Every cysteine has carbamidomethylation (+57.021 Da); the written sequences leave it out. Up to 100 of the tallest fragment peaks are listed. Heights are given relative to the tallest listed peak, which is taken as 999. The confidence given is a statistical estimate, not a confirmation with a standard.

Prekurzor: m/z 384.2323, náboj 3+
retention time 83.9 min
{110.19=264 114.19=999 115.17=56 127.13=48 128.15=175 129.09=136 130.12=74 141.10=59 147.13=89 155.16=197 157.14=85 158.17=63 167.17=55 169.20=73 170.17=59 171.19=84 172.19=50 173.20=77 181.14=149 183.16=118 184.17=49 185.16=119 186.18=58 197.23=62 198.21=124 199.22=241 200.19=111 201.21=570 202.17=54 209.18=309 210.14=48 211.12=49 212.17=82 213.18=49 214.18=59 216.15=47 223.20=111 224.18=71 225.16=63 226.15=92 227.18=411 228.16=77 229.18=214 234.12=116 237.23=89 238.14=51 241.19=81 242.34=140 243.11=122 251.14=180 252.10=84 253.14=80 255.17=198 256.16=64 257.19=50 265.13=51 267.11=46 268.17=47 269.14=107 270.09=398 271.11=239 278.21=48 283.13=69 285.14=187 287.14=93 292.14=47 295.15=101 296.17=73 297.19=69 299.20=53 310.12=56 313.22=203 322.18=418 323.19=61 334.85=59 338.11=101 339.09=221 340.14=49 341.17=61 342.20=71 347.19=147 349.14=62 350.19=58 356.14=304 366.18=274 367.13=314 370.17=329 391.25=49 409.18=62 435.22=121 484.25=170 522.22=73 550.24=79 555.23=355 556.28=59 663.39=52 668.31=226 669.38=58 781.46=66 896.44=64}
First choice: [+42.0106]-VLDLIAHISK
Conf.: 75%
Other candidates: none in contention
Observed mass: 1149.675 Da
Matched peaks:
110.19: imm. H
114.19: a(1)
147.13: y(1)
216.15: y(2)-H2O
227.18: a(2)
234.12: y(2)
255.17: b(2)
278.21: y(5) 2+
342.20: a(3)
347.19: y(3)
370.17: b(3)
391.25: y(7) 2+
484.25: y(4)
555.23: y(5)
556.28: y(5) 13C
668.31: y(6)
669.38: y(6) 13C
781.46: y(7)
896.44: y(8)

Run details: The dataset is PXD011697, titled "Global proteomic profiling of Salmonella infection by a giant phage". The sample material stems from Salmonella phage SPN3US. The digesting enzyme was trypsin. The instrument used was Orbitrap Fusion Lumos. The fragment scans are low resolution (about ±0.5 m/z).